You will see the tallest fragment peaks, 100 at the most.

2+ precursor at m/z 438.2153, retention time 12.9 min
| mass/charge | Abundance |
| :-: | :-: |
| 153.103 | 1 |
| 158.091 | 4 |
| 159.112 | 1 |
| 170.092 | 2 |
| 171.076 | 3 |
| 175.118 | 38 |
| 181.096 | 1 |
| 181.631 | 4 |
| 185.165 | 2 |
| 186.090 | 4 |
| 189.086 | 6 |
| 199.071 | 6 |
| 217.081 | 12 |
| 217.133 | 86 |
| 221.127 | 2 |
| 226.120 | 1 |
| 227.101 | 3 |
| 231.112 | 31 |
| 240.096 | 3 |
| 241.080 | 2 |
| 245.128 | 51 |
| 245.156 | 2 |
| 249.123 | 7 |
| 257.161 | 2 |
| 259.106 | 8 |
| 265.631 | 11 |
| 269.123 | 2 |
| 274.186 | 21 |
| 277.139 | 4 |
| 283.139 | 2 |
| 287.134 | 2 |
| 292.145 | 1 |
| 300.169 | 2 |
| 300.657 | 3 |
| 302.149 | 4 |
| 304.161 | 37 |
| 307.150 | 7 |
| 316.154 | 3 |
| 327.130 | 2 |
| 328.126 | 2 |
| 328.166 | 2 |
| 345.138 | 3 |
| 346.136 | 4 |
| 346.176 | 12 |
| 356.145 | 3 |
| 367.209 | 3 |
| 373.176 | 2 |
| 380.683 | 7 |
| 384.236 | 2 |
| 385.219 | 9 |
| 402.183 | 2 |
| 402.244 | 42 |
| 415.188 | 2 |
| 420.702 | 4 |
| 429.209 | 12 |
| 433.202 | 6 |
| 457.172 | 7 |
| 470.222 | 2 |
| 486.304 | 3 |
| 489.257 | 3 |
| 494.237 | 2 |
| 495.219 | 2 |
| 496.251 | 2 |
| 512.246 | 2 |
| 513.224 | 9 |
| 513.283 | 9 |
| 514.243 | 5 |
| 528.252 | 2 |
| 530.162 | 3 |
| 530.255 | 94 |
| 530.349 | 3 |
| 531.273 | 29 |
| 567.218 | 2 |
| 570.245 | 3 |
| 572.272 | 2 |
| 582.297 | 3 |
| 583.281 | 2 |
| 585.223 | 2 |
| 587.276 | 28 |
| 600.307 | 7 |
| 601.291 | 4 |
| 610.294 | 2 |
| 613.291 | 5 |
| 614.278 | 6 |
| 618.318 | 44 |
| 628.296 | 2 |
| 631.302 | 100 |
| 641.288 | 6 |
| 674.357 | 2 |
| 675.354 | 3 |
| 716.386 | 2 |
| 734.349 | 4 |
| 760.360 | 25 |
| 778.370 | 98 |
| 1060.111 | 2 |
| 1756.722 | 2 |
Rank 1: PFTPEER
ID confidence: secure, 99%
Runners-up: none
Formula: C39H58N10O13
Calculated mass: 874.4185 Da
Matched intensity: 65%
Bonds covered: 6 of 6
From protein: Bifunctional purine biosynthesis protein ADE17 (ADE17, P38009)
Residues: 518-524
Organism: Saccharomyces cerevisiae
Residues the ladder does not order: none
Fragment ions: 158.091 (y1-NH3+) | 175.118 (y1+) | 217.133 (a2+) | 221.127 (internal FT-CO) | 227.101 (internal PE) | 231.112 (internal FT-H2O) | 245.128 (b2+) | 249.123 (internal FT) | 265.631 (y4++) | 287.134 (y2-NH3+) | 304.161 (y2+) | 307.150 (y5-H2O++) | 316.154 (y5++) | 328.166 (b3-H2O+) | 346.176 (b3+) | 356.145 (internal PEE) | 380.683 (y6-H2O++) | 415.188 (y3-H2O+) | 429.209 (precursor-H2O++) | 433.202 (y3+) | 512.246 (y4-H2O+) | 513.224 (y4-NH3+) | 530.255 (y4+) | 572.272 (b5+) | 613.291 (y5-H2O+) | 614.278 (y5-NH3+) | 631.302 (y5+) | 760.360 (y6-H2O+) | 778.370 (y6+)

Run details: Sample source (organism): Saccharomyces cerevisiae. Conditions of this sample: strain: BY4741; material: isolated vacuoles; genotype: vps35 deletion; time: stationary phase. Digestion of the proteins employed trypsin. MS instrument: Orbitrap Eclipse | fragmentation: HCD.